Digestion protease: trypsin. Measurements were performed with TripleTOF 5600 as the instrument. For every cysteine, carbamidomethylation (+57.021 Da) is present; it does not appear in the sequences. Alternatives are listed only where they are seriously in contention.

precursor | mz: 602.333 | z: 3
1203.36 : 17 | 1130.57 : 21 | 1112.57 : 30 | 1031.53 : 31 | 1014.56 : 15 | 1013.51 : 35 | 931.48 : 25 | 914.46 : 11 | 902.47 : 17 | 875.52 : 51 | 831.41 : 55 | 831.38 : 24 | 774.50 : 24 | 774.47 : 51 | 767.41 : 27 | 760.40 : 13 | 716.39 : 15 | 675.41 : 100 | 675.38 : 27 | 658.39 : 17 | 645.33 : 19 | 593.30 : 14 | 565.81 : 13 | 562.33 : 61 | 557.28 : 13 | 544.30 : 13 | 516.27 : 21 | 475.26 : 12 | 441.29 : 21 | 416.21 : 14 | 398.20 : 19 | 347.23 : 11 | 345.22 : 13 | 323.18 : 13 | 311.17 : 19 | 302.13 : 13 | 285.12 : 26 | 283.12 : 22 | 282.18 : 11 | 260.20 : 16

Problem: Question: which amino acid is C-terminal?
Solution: Lysine (K).

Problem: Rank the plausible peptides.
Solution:
1. KLGAAM(ox)GADVTVLSQSLK: very high, 99%

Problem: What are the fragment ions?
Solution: 260.20 is y2, 282.18 is b3-NH3, 323.18 is b7++, 347.23 is y3, 416.21 is b9++, 441.29 is b5, 516.27 is b11++, 544.30 is y5-H2O, 557.28 is b12-NH3++, 562.33 is y5, 565.81 is b12++, 645.33 is b7, 658.39 is y6-NH3, 675.41 is y6, 716.39 is b8, 767.41 is b9-CH4SO, 774.47 is y7, 831.41 is b9, 875.52 is y8, 1013.51 is b11-H2O, 1031.53 is b11, 1112.57 is b12-H2O, 1130.57 is b12

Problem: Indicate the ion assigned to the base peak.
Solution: The ion y6 accounts for m/z 675.41: the last 6 residues (LSQSLK), charge 1+.

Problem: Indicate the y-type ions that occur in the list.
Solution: y2, y3, y5, y6, y7 and y8.

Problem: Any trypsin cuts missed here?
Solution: It contains 1, located after K1.

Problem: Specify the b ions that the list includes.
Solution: b5, b7, b8, b9, b11 and b12.